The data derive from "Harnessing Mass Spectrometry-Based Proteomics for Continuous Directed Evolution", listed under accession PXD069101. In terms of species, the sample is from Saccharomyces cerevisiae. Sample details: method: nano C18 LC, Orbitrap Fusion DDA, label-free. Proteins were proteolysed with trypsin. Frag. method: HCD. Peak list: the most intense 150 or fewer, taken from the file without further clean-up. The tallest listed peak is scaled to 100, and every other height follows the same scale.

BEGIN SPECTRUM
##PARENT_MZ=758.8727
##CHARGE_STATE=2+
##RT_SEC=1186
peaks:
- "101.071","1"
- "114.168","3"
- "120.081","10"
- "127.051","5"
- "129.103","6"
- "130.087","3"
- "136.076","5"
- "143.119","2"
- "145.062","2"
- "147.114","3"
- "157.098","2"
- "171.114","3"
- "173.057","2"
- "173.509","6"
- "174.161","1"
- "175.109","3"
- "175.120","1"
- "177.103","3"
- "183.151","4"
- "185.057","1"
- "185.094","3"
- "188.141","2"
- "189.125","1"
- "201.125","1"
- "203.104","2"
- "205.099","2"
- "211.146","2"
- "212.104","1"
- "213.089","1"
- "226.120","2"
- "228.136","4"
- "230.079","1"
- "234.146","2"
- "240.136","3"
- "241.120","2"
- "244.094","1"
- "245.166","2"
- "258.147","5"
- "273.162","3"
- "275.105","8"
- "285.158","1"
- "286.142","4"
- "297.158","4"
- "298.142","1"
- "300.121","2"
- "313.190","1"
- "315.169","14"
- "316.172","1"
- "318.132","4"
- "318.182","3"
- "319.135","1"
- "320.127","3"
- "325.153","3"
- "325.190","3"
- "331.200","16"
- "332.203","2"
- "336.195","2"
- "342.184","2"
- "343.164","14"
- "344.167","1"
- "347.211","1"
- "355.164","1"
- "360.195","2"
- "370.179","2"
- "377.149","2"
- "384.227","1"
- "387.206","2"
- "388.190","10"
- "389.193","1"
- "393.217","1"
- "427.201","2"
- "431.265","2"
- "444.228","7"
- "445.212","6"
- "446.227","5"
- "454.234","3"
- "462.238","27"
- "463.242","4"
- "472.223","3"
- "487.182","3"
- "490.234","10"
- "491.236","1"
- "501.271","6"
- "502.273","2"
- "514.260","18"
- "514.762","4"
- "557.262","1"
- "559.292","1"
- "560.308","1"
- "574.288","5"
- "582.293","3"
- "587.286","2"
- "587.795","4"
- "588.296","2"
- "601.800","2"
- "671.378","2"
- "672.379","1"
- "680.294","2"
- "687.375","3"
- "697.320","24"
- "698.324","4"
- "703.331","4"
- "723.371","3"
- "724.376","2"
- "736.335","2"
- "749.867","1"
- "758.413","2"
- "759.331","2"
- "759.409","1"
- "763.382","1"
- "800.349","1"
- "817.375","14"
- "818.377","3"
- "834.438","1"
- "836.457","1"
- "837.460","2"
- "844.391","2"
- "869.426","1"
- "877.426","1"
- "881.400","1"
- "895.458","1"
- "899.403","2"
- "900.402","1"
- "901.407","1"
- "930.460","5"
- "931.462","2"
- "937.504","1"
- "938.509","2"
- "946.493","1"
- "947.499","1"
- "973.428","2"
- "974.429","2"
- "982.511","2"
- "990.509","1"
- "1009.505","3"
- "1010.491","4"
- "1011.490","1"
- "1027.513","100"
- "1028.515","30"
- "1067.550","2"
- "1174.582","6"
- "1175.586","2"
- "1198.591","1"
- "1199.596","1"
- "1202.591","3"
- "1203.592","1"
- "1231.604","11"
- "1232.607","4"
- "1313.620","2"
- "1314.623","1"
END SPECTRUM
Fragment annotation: none
Peptide matches: no reliable match
Neutral mass: 1515.731 Da